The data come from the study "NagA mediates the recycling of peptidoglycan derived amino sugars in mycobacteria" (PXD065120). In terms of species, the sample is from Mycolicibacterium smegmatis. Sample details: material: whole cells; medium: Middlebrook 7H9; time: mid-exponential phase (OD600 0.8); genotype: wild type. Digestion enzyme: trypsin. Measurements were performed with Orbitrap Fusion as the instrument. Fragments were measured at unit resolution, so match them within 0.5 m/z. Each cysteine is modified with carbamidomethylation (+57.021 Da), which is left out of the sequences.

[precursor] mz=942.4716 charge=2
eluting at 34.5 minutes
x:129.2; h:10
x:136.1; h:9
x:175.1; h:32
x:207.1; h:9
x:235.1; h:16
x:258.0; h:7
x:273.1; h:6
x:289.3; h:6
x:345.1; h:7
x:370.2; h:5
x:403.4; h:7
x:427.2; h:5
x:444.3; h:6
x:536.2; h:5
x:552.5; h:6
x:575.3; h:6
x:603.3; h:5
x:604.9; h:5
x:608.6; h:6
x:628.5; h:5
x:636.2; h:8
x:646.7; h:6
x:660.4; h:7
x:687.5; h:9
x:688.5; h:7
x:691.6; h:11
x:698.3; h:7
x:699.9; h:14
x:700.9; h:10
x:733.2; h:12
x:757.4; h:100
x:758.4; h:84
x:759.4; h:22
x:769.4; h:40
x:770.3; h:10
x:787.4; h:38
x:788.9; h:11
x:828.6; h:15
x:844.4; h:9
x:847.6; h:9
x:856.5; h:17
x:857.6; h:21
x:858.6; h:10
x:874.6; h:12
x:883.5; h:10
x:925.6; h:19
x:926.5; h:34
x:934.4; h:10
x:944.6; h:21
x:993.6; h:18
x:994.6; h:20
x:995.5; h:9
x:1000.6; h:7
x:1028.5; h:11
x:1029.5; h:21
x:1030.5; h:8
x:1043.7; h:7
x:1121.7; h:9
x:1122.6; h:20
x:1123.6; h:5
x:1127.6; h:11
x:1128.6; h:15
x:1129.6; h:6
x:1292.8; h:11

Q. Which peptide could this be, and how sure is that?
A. YAADATGLQHVPGQSVNR - very high

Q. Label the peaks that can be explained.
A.
  175.1 y1
  207.1 a2
  235.1 b2
  289.3 y2
  370.2 y3-H2O
  552.5 y10-H2O^2
  575.3 b6-H2O
  603.3 y5
  660.4 y6
  757.4 y7
  856.5 y8
  993.6 y9
  1000.6 a10
  1028.5 b10
  1121.7 y10
  1127.6 b11

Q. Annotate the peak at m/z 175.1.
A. m/z 175.1 = y1; the last residue (R), charge 1+.

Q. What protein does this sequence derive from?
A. acetyl-CoA C-acyltransferase (MSMEG_2224, A0QUI8), residues 70 to 87; it is shared, with other genes numbering 1.